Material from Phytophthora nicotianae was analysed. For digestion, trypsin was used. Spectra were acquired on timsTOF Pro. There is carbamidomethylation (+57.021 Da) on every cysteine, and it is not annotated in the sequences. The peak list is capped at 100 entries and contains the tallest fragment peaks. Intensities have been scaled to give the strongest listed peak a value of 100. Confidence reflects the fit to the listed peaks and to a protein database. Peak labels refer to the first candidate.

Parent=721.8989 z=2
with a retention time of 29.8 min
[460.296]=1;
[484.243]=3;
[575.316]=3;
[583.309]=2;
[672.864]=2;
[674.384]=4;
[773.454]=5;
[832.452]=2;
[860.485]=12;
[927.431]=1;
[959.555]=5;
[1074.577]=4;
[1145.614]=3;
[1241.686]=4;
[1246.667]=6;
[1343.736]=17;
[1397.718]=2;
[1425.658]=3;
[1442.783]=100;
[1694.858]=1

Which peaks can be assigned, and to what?
y(5): 575.316
y(6) +V: 674.384
y(7) +V: 773.454
y(8) +S: 860.485
y(9) +V: 959.555
y(10) +D: 1074.577
y(11) +A: 1145.614
y(12) +T: 1246.667
b(5): 484.243
b(6) +V: 583.309
parent: 1442.783

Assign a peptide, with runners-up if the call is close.
VPTADVSVVDLTAR
Estimated confidence: very strong
Other contenders: nothing close

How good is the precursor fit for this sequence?
The calculated value is m/z 721.8961, and the resulting error is +3.9 ppm.